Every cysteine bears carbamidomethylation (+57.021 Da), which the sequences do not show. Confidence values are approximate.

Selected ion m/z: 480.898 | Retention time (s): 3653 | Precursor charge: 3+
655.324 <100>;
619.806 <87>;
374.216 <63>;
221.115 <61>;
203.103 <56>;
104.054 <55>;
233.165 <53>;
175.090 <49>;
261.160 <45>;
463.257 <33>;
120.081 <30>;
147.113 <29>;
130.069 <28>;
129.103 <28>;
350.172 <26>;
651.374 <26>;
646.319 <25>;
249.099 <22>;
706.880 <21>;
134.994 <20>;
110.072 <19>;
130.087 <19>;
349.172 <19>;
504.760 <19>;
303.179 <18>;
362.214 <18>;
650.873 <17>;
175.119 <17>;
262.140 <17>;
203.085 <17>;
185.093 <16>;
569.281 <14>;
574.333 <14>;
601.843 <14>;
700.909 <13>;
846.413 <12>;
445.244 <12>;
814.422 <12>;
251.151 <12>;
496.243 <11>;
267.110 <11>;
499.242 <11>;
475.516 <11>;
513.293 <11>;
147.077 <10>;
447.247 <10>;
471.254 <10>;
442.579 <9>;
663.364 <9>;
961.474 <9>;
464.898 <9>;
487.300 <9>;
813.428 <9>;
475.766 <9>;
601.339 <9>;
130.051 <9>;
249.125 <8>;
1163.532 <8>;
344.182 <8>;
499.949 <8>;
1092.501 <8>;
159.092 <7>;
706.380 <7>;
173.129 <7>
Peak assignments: 104.054 = M immonium, 120.081 = F immonium, 129.103 = y(1)-H2O, 130.087 = y(1)-NH3, 147.113 = y(1), 175.090 = y(3)(2+), 203.085 = b(2), 262.140 = y(2), 349.172 = y(3), 447.247 = y(7)(2+), 496.243 = y(4), 504.760 = y(8)(2+), 569.281 = y(9)(2+), 619.806 = y(10)(2+), 646.319 = y(11)-H2O(2+), 655.324 = y(11)(2+)
Putative peptide: MATEDRQLFSDK
Match confidence: confident, 99%
PTMs: none | Calculated monoisotopic mass: 1439.6715 Da | Share of listed intensity explained: 38% | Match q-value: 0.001 | Organism: Mus musculus | Measured neutral mass: 1439.672 Da | Stretches of unproven order: R6-L8

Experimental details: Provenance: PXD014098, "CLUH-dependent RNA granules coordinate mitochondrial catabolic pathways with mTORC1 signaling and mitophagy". Biological source: Mus musculus. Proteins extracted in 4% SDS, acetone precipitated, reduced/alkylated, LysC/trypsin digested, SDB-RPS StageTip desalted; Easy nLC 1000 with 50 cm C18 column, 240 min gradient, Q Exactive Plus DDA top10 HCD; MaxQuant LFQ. Recorded for this sample: material: primary hepatocytes; genotype: liver-specific Cluh knockout. The peptides result from digestion with trypsin. The data were collected using HCD fragmentation.